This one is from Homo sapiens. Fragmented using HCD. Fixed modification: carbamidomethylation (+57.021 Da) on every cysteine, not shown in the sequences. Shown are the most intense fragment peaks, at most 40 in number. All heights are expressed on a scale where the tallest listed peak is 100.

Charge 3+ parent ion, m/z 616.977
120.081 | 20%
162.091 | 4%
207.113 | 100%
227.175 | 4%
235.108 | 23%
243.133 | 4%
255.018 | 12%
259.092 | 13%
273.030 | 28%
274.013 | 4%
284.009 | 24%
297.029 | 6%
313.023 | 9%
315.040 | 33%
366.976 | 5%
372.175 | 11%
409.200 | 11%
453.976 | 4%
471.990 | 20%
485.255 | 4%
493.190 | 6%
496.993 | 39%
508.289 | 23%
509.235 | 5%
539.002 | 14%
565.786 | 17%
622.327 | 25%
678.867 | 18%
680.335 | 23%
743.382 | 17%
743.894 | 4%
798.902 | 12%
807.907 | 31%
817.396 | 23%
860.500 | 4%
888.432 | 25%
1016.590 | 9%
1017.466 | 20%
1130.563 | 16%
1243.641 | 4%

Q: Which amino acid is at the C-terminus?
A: Arginine (R)

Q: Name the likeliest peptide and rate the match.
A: SFEELLLEAHGDYGLR
Estimated probability: 99%

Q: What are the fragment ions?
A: [(508.289, "y4+"), (680.335, "y6+"), (817.396, "y7+"), (409.200, "y7++"), (888.432, "y8+"), (1017.466, "y9+"), (509.235, "y9++"), (1130.563, "y10+"), (565.786, "y10++"), (1243.641, "y11+"), (622.327, "y11++"), (678.867, "y12++"), (743.382, "y13++"), (807.907, "y14++"), (235.108, "b2+"), (493.190, "b4+"), (798.902, "y14-H2O++"), (207.113, "a2+"), (227.175, "int. LL"), (243.133, "int. EL"), (259.092, "int. EE"), (372.175, "int. EEL"), (120.081, "imm. F")]